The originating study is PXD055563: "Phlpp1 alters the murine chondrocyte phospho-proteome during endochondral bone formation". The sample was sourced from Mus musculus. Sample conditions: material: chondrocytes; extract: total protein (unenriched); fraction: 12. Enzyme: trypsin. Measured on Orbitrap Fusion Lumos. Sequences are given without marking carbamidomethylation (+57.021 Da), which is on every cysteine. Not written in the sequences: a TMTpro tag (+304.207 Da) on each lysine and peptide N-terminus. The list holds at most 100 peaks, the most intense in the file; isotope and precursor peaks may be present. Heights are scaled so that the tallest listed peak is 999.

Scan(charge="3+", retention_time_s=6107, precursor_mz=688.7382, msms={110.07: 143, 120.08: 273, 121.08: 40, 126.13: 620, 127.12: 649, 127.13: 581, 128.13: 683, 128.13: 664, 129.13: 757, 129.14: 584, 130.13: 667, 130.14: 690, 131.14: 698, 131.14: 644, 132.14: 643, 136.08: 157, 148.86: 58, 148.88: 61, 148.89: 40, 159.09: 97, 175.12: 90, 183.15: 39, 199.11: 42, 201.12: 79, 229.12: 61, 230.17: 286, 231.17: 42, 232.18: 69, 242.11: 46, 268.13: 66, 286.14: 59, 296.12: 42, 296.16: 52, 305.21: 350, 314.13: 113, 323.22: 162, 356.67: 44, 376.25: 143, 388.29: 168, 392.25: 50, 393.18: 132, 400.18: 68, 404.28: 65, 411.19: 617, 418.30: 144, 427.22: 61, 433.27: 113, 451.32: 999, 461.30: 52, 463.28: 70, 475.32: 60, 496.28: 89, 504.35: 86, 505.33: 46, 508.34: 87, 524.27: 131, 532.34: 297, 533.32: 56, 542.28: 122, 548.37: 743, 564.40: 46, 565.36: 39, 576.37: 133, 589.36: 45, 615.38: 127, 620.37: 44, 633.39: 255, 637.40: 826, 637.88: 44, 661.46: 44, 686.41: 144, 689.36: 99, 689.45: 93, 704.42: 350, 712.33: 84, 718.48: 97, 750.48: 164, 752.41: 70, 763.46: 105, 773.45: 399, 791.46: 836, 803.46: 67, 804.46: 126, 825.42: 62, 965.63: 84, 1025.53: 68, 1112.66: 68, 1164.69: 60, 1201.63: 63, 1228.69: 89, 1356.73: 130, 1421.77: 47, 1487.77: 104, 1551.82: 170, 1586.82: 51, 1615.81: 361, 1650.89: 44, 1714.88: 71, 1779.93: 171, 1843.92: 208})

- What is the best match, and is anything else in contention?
  AGVTASPPTDLIWK
Match confidence: 0.99
Other possibilities: -

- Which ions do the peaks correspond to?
  reporter ion = 126.13, reporter ion = 127.12, reporter ion = 127.13, reporter ion = 128.13, reporter ion = 128.13, reporter ion = 129.13, reporter ion = 129.14, reporter ion = 130.13, reporter ion = 130.14, reporter ion = 131.14, reporter ion = 131.14, reporter ion = 132.14, imm W = 159.09, PTD-H2O internal = 296.12, PPT internal = 296.16, intact tag = 305.21, PTD internal = 314.13, b1+ = 376.25, PPTD internal = 411.19, PTDL internal = 427.22, b2+ = 433.27, y1+ = 451.32, a3+ = 504.35, PPTDL internal = 524.27, b3+ = 532.34, b4-H2O+ = 615.38, y2-NH3+ = 620.37, b4+ = 633.39, y2+ = 637.40, b5-H2O+ = 686.41, b5+ = 704.42, y3+ = 750.48, a6+ = 763.46, b6-H2O+ = 773.45, b6+ = 791.46, b10+ = 1201.63

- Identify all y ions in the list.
  y1, y2 and y3.

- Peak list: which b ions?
  b1, b2, b3, b4, b5, b6 and b10.

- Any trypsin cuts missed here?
  No site was missed.

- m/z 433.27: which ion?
  m/z 433.27 = b2+; the first 2 residues (AG), charge 1+.